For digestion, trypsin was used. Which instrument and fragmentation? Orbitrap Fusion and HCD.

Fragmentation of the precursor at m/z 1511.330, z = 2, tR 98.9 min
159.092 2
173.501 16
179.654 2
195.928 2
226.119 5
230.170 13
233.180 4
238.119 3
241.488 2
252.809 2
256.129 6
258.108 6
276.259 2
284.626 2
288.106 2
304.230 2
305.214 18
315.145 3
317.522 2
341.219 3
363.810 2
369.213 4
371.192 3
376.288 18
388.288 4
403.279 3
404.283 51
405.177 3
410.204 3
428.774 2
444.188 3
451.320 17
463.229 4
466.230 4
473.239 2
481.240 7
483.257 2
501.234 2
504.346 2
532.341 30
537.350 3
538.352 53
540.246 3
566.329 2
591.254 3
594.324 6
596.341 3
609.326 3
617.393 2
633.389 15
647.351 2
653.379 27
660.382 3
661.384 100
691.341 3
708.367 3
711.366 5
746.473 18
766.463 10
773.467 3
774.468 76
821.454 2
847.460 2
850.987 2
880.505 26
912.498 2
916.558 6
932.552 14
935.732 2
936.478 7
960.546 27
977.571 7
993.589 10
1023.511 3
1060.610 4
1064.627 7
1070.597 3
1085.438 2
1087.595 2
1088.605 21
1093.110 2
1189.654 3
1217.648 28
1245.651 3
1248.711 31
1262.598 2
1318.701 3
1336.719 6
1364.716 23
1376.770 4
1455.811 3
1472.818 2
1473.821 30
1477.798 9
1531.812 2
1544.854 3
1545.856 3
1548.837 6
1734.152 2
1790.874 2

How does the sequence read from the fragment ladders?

Precursor m/z = 1511.330, charge = 2+, neutral mass = 3020.645 Da.

y ladder (C-terminus first), start = water + proton (19.018):
y1 451.320: +432.302 = K(+304.21)
y2 538.352: +87.032 = S
y3 653.379: +115.027 = D
y4 766.463: +113.084 = L/I
y5 880.505: +114.042 = N
y6 993.589: +113.084 = L/I
y7 1064.627: +71.038 = A
y9 1248.711: +184.084 = a gap that may be P + S (this step gives no order)
y(n) 1376.770: +128.059 = a gap that may be Q, or A + G (this step gives no order)
y(n) 1473.821: +97.051 = P
y(n) 1544.854: +71.033 = A
Remaining mass between the last y ion and MH+: 1476.80 = an open gap

b-ion ladder, read starting at the N-terminus, from a single proton (1.007):
b1 404.283: +403.276 = V with the terminal +304.21
b2 532.341: +128.058 = Q
b3 661.384: +129.043 = E
b4 774.468: +113.084 = L/I
b5 960.546: +186.078 = W
b6 1088.605: +128.059 = Q
b7 1217.648: +129.043 = E
b8 1364.716: +147.068 = F
b9 1477.798: +113.082 = L/I
b10 1548.837: +71.039 = A

So far the sequence reads (tmtpro)-VQELWQEFLAP<128.059><184.084>ALNLDSK(tmtpro), with masses in place of the unread parts. L is written for L/I.

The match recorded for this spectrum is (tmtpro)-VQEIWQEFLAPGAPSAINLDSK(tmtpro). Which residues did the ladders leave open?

GA weighs 128.059, for the gap of 128.059.
PS weighs 184.085, for the gap of 184.084.
Whole peptide: calculated 3020.647 Da, measured 3020.645.

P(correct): 99%
Assigned peaks: 451.320 = y1 +K(tmtpro); 538.352 = y2 +S; 653.379 = y3 +D; 766.463 = y4 +L; 880.505 = y5 +N; 993.589 = y6 +I; 1064.627 = y7 +A; 1248.711 = y9 +PS; 1376.770 = y11 +GA; 1473.821 = y12 +P; 1544.854 = y13 +A; 404.283 = b1 +(tmtpro)-V; 532.341 = b2 +Q; 661.384 = b3 +E; 774.468 = b4 +I; 960.546 = b5 +W; 1088.605 = b6 +Q; 1217.648 = b7 +E; 1364.716 = b8 +F; 1477.798 = b9 +L; 1548.837 = b10 +A; 1455.811 = y12-18; 1070.597 = b6-18; 1531.812 = b10-17; 376.288 = a1; 504.346 = a2; 633.389 = a3; 746.473 = a4; 932.552 = a5; 1060.610 = a6; 1189.654 = a7; 1336.719 = a8; 226.119 = int APG; 238.119 = int APS-18; 256.129 = int APS; 258.108 = int QE; 315.145 = int WQ; 341.219 = int INL; 369.213 = int PSAI; 371.192 = int QEI; 405.177 = int QEF; 410.204 = int PGAPS; 444.188 = int WQE; 481.240 = int PGAPSA; 483.257 = int PSAIN; 591.254 = int WQEF; 596.341 = int PSAINL; 159.092 = immonium W; 305.214 = intact tag; 1545.856 = y13 isotope